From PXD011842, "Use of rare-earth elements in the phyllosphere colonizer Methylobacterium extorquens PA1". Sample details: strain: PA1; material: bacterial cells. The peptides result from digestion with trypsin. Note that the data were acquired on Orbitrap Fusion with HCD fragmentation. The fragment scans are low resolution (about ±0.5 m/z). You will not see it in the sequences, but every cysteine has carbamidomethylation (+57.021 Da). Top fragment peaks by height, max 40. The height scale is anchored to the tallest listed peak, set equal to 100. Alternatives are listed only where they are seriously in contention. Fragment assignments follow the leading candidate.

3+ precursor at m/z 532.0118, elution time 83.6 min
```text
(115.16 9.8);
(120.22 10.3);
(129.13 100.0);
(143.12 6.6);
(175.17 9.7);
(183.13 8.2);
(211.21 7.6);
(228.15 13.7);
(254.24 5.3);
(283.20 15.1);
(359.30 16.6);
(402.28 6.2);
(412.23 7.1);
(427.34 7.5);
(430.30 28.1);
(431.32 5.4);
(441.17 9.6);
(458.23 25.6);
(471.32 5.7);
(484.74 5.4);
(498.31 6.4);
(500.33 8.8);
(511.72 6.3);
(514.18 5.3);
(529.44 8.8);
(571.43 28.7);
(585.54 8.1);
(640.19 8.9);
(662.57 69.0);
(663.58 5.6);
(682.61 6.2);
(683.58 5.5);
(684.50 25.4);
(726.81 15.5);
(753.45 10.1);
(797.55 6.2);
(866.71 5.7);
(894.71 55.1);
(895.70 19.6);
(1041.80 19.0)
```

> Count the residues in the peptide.
14 residues.

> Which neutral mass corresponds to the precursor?
Taking the proton mass 1.00728 off the m/z and then multiplying by 3 gives 1593.014 Da.

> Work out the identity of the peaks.
  175.17 y1 +R
  359.30 y3 +AL
  458.23 y4 +V
  571.43 y5 +L
  684.50 y6 +L
  894.71 y8 +PL
  1041.80 y9 +F
  585.54 y10(2+) +K
  662.57 y12(2+) +PG
  726.81 y13(2+) +K
  484.74 y13(3+)
  143.12 b1 +(+43.01)-V
  254.24 b2-NH3
  115.16 a1
  120.22 immonium F
  895.70 y8+i

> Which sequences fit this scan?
{"(+43.01)-VKPGKFPLLLVALR": "highly likely, 85%"}